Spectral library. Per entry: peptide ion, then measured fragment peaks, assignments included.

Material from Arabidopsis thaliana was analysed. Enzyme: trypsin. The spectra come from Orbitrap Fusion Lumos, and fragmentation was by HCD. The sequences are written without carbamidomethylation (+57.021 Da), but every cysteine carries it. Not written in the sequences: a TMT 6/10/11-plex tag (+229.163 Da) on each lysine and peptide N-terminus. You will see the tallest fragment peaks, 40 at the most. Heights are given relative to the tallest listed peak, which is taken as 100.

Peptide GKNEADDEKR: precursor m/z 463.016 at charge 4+
158.093	7	y1-17
175.119	35	y1
178.315	12	?
230.170	52	whole tag
266.692	76	y2^2+
308.731	9	?
331.214	84	y3^2+
359.029	13	?
360.029	39	?
379.750	24	b3^2+
388.727	76	y4^2+
430.090	11	?
430.274	12	?
444.272	38	b4^2+
465.793	7	?
479.789	7	b5^2+
481.759	14	y6^2+
487.311	7	int EK
515.351	10	y2-17
537.303	65	b6^2+
540.630	14	?
549.649	13	?
558.636	13	?
558.824	10	?
558.974	23	?
564.309	37	?
564.643	83	?
564.977	100	?
594.817	80	b7^2+
659.338	16	b8^2+
758.887	8	?
759.392	9	?
759.888	12	?
761.895	8	?
766.897	15	?
767.897	26	?
916.472	11	?
917.474	12	?
919.479	8	?
1031.497	13	?
Certainty: 99%

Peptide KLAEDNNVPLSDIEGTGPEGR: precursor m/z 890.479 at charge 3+
178.313	33	?
183.149	6	?
230.170	7	whole tag
232.141	5	y2
345.196	5	?
376.276	5	?
413.203	6	int PLSD
508.313	29	b5^2+
565.335	18	b6^2+
565.837	20	b6^2+ iso1
587.429	5	b1
600.355	6	?
608.359	26	?
622.297	5	?
622.356	100	b7^2+
649.380	6	?
649.883	7	?
657.892	13	?
658.394	14	?
663.880	7	?
671.891	22	b8^2+
672.392	26	b8^2+ iso1
673.328	13	y7
802.368	9	y8
859.957	5	?
878.490	5	?
882.974	7	?
885.139	6	?
915.453	12	y9
1030.478	7	y10
1117.509	14	y11
1129.664	5	b6
1230.591	5	y12
1231.599	7	y12 iso1
1243.706	14	b7
1244.706	15	b7 iso1
1315.778	6	?
1327.646	60	y13
1328.650	65	y13 iso1
1342.770	8	b8
Certainty: 99%

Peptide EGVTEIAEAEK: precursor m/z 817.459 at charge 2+
178.312	29	?
230.170	98	whole tag
248.181	21	?
331.219	22	a1
359.214	44	b1
376.277	85	y1
416.235	32	b2
447.314	8	?
487.309	38	a3
505.320	24	y2
515.304	51	b3
576.357	53	y3
616.352	31	b4
705.399	37	y4
717.400	18	a5
727.383	7	b5-18
745.395	100	b5
757.316	26	?
763.430	20	?
776.437	69	y5
795.444	13	?
808.452	44	precursor-18^2+
830.484	12	a6
858.479	60	b6
889.521	39	y6
929.516	44	b7
1018.562	24	y7
1058.559	54	b8
1101.602	12	y8-18
1119.610	56	y8
1129.596	28	b9
1218.679	8	y9
1258.638	35	b10
1275.697	41	y10
1276.675	15	?
1404.743	24	?
1458.763	8	?
1460.775	10	?
1475.779	29	?
1476.781	80	?
Certainty: 99%